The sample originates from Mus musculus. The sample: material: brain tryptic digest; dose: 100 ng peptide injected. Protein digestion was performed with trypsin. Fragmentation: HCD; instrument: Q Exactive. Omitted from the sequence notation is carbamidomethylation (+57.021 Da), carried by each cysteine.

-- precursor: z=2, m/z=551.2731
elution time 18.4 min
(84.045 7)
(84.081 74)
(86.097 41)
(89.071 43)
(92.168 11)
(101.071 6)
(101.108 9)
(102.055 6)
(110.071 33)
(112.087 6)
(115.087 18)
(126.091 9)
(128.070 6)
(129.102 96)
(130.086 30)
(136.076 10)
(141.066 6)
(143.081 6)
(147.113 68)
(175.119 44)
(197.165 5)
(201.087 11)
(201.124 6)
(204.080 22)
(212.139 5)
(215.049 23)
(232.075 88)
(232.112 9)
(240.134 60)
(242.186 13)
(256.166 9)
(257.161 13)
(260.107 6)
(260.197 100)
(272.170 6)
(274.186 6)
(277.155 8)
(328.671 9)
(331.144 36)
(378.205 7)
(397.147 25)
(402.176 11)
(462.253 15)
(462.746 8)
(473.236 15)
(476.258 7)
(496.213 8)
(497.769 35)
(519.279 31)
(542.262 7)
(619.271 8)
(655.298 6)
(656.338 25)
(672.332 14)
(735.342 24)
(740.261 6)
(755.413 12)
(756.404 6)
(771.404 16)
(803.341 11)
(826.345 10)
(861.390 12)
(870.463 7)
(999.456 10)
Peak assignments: 147.11 (y1 +K) | 260.20 (y2 +L) | 462.25 (y4 +SD) | 519.28 (y5 +G) | 672.33 (y6 +H[Oxidation]) | 771.40 (y7 +V) | 870.46 (y8 +V) | 232.08 (b2 +AC) | 331.14 (b3 +V) | 129.10 (y1-H2O) | 130.09 (y1-NH3) | 242.19 (y2-H2O) | 655.30 (y6-NH3) | 204.08 (a2) | 542.26 (precursor-H2O++) | 84.08 (immonium K-NH3) | 86.10 (immonium L/I) | 101.11 (immonium K) | 110.07 (immonium H)
Candidates, best first:
#1 ACVVH[Oxidation]GSDLK (moderate, 65%)
Precursor neutral mass: 1100.532 Da